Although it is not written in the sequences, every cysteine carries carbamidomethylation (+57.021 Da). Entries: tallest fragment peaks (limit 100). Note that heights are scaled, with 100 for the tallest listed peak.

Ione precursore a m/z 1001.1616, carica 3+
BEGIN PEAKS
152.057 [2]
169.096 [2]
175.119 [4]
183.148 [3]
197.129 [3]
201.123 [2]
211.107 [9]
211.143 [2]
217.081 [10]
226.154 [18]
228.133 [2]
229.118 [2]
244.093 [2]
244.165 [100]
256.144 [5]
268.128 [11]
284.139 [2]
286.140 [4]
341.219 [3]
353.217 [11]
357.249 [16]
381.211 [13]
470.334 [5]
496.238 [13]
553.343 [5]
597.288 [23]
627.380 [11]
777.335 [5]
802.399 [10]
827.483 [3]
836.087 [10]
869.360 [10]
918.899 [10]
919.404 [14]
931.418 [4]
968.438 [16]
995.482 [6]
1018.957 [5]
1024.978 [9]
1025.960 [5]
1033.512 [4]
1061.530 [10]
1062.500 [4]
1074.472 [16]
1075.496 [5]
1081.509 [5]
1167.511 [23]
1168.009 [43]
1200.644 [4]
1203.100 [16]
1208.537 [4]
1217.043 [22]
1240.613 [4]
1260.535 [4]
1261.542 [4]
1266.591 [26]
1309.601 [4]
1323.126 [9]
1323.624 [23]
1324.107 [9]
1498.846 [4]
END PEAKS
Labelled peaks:
244.165: y2 +PK
357.249: y3 +L
470.334: y4 +L
1061.530: y20++
1203.100: y22++ +PW
211.107: b2 +IN(-nh3)
268.128: b3 +G
381.211: b4 +L
496.238: b5 +D
597.288: b6 +T
1074.472: b20++
1167.511: b22++ +AD
1217.043: b23++ +V
1266.591: b24++ +V
1323.126: b25++ +L
226.154: y2-H2O
1208.537: b23-NH3++
353.217: a4
995.482: parent-NH3+++
183.148: LP-CO internal
201.123: LD-CO internal
211.143: LP internal
217.081: DT internal
229.118: LD internal
256.144: PW-CO internal
284.139: PW internal
286.140: GLD internal
1168.009: b22++ iso1
1323.624: b25++ iso1
Call: IN(-nh3)GLDTPWGHADAEAVRDMDADVVLLPK
Certainty: doubtful
Precursor neutral mass: 3000.463 Da

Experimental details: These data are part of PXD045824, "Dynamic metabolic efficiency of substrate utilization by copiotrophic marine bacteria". The study covers Alteromonas macleodii and Ruegeria pomeroyi DSS-3. Sample conditions: strain: DSS-3; material: cells; medium: acetate. Enzyme used for proteolysis: trypsin. Data acquired on Orbitrap Fusion.